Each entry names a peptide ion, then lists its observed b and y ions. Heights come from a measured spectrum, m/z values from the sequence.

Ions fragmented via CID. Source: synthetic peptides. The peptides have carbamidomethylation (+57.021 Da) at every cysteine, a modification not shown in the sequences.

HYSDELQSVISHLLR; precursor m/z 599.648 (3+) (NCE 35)
<pre>
175.119 (3%) y1
201.147 (1%) y3 2+
252.098 (2%) b4 2+
269.677 (7%) y4 2+
288.203 (10%) y2
301.130 (28%) b2
313.193 (11%) y5 2+
369.735 (15%) y6 2+
373.161 (28%) b6 2+
388.162 (1%) b3
401.287 (15%) y3
419.269 (4%) y7 2+
437.190 (8%) b7 2+
462.785 (21%) y8 2+
480.707 (12%) b8 2+
503.188 (7%) b4
526.814 (5%) y9 2+
530.241 (2%) b9 2+
538.346 (32%) y4
583.356 (15%) y10 2+
586.783 (3%) b10 2+
625.378 (79%) y5
630.299 (3%) b11 2+
632.231 (42%) b5
647.878 (10%) y11 2+
698.828 (4%) b12 2+
705.391 (8%) y12 2+
738.462 (100%) y6
745.315 (31%) b6
748.907 (96%) y13 2+
755.370 (16%) b13 2+
811.912 (16%) b14 2+
830.439 (69%) y14 2+
837.531 (18%) y7
873.374 (15%) b7
924.562 (37%) y8
960.406 (13%) b8
1052.621 (7%) y9
1059.474 (15%) b9
1165.705 (1%) y10
1172.558 (2%) b10
1259.590 (1%) b11
</pre>

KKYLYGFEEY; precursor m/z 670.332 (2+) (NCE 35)
<pre>
257.197 (5%) b2
311.124 (4%) y2
348.708 (1%) b5 2+
377.218 (1%) b6 2+
420.261 (6%) b3
440.166 (4%) y3
450.753 (2%) b7 2+
515.274 (12%) b8 2+
533.345 (28%) b4
579.795 (100%) b9 2+
587.235 (2%) y4
606.285 (1%) y9 2+
644.256 (8%) y5
696.408 (35%) b5
753.429 (7%) b6
807.320 (17%) y6
900.498 (22%) b7
920.404 (6%) y7
1029.540 (35%) b8
1083.467 (8%) y8
1158.583 (14%) b9
1211.562 (11%) y9
</pre>

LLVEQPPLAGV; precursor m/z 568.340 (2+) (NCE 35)
<pre>
175.108 (1%) y2
227.175 (3%) b2
246.145 (3%) y3
326.244 (3%) b3
359.229 (1%) y4
455.286 (14%) b4
456.282 (3%) y5
553.334 (100%) y6
583.345 (63%) b5
680.398 (1%) b6
681.393 (6%) y7
777.451 (1%) b7
810.436 (2%) y8
890.535 (9%) b8
909.504 (7%) y9
961.572 (11%) b9
1018.593 (3%) b10
1022.588 (1%) y10
</pre>

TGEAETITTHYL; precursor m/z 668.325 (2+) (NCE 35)
<pre>
288.119 (11%) b3
295.165 (14%) y2
359.156 (11%) b4
374.205 (1%) y6 2+
432.224 (14%) y3
488.199 (18%) b5
489.251 (4%) y8 2+
521.246 (25%) b10 2+
524.769 (2%) y9 2+
533.272 (22%) y4
589.246 (26%) b6
589.290 (26%) y10 2+
602.778 (35%) b11 2+
617.801 (3%) y11 2+
634.320 (100%) y5
702.330 (20%) b7
747.404 (34%) y6
803.378 (8%) b8
848.451 (69%) y7
904.426 (3%) b9
977.494 (40%) y8
1041.485 (35%) b10
1048.531 (35%) y9
1177.573 (4%) y10
1204.548 (2%) b11
1234.595 (1%) y11
</pre>

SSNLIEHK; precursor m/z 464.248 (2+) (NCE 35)
<pre>
147.113 (13%) y1
175.071 (11%) b2
284.172 (24%) y2
289.114 (24%) b3
320.195 (2%) y5 2+
377.216 (60%) y6 2+
391.196 (1%) b7 2+
402.198 (38%) b4
413.214 (37%) y3
420.732 (34%) y7 2+
515.282 (12%) b5
526.298 (100%) y4
639.382 (41%) y5
644.325 (7%) b6
753.425 (48%) y6
781.384 (23%) b7
840.457 (2%) y7
</pre>

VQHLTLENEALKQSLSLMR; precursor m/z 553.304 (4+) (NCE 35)
<pre>
175.119 (1%) y1
183.100 (1%) b3 2+
210.125 (1%) y3 2+
228.134 (2%) b2
239.642 (1%) b4 2+
253.641 (6%) y4 2+
290.166 (1%) b5 2+
306.159 (11%) y2
310.183 (3%) y5 2+
321.520 (1%) y8 3+
346.708 (2%) b6 2+
353.699 (2%) y6 2+
359.215 (1%) y9 3+
365.193 (3%) b3
411.229 (8%) b7 2+
417.729 (2%) y7 2+
419.243 (17%) y3
425.908 (1%) y11 3+
459.589 (7%) b12 3+
463.922 (13%) y12 3+
468.251 (8%) b8 2+
478.277 (3%) b4
481.776 (8%) y8 2+
502.275 (6%) b13 3+
506.276 (100%) y4
506.936 (34%) y13 3+
531.286 (30%) b14 3+
532.772 (23%) b9 2+
538.318 (31%) y9 2+
544.631 (86%) y14 3+
568.291 (6%) b10 2+
568.981 (11%) b15 3+
573.837 (53%) y10 2+
578.314 (1%) y15 3+
579.325 (5%) b5
597.992 (15%) b16 3+
619.360 (6%) y5
624.833 (9%) b11 2+
638.358 (14%) y11 2+
661.695 (7%) y17 3+
679.366 (4%) b18 3+
688.880 (10%) b12 2+
692.409 (7%) b6
695.380 (25%) y12 2+
704.381 (1%) y18 3+
706.392 (5%) y6
752.910 (6%) b13 2+
759.901 (6%) y13 2+
796.426 (50%) b14 2+
816.443 (3%) y14 2+
821.452 (9%) b7
834.450 (1%) y7
852.968 (10%) b15 2+
896.484 (5%) b16 2+
923.509 (1%) y16 2+
935.495 (1%) b8
962.545 (1%) y8
1018.546 (1%) b18 2+
1064.537 (1%) b9
1135.574 (1%) b10
1248.658 (2%) b11
1376.753 (1%) b12
</pre>

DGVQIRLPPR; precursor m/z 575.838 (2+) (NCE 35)
<pre>
173.056 (1%) b2
175.119 (1%) y1
272.124 (2%) b3
272.172 (2%) y2
319.708 (1%) y5 2+
335.188 (1%) b6 2+
369.224 (10%) y3
376.250 (2%) y6 2+
391.730 (1%) b7 2+
400.183 (1%) b4
440.256 (1%) b8 2+
440.280 (1%) y7 2+
482.309 (6%) y4
489.814 (2%) y8 2+
513.267 (1%) b5
518.325 (100%) y9 2+
638.410 (1%) y5
669.368 (4%) b6
751.494 (1%) y6
782.452 (6%) b7
879.505 (1%) b8
879.552 (1%) y7
976.557 (3%) b9
978.621 (1%) y8
1035.642 (1%) y9
</pre>